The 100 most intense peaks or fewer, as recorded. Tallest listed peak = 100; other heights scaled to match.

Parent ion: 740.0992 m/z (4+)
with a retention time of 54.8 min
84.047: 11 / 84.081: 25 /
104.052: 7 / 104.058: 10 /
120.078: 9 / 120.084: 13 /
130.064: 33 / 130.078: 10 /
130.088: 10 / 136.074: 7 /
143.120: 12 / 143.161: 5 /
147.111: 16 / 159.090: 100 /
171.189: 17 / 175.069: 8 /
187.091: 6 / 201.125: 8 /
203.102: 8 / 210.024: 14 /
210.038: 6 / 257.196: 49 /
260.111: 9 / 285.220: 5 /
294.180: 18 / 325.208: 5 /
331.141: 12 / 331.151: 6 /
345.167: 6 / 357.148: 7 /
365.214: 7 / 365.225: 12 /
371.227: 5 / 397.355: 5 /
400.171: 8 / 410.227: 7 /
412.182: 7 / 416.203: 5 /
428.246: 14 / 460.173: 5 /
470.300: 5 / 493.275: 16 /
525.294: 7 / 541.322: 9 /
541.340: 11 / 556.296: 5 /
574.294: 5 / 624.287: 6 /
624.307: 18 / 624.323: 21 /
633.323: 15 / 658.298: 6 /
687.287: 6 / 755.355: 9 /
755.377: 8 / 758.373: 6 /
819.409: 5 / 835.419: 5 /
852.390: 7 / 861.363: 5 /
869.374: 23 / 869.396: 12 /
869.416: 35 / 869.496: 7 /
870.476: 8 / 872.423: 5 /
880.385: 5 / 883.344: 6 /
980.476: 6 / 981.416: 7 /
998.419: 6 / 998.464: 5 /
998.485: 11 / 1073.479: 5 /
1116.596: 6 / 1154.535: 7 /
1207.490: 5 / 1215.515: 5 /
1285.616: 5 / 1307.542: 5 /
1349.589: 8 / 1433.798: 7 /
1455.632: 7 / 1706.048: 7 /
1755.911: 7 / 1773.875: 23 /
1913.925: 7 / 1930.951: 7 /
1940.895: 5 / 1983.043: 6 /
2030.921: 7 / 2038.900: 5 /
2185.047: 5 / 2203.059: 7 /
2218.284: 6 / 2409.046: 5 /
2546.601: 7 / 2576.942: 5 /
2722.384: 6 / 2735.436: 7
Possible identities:
#1 AVKELVDDGTAKTDASDGWENMMQAFK 90%
Modifications: none
Theoretical neutral mass: 2956.3583 Da
Intensity explained: 35%
Bond coverage: 12 of 26
From protein: Maltodextrin ABC transporter, substrate-binding protein MdxE (SGL43_01338, A0ABM9GUI5)
Protein's organism: Streptomyces globisporus
What each peak is: 84.081 (K-NH3 immonium); 104.052 (M immonium); 120.078 (F immonium); 130.088 (y1-NH3+); 143.120 (a2+); 147.111 (y1+); 159.090 (W immonium); 294.180 (y2+); 331.141 (int MQA); 365.214 (y3+); 371.227 (int KEL); 428.246 (b4+); 493.275 (y4+); 541.340 (b5+); 624.323 (y5+); 755.355 (y6+); 852.390 (y7-NH3+); 869.396 (y7+); 980.476 (b19++); 981.416 (y8-NH3+); 1773.875 (b18+); 2030.921 (y18+); 2185.047 (b21-H2O+)

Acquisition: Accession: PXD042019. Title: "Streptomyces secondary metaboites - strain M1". Species: Streptomyces globisporus. Recorded for this sample: strain: M1 (rhizosphere isolate); material: mycelium (intracellular proteins); time: 3 days; extract: tryptic/Lys-C peptides of TCA-precipitated protein. Enzyme: trypsin. Tandem mass spectra were obtained on TripleTOF 5600.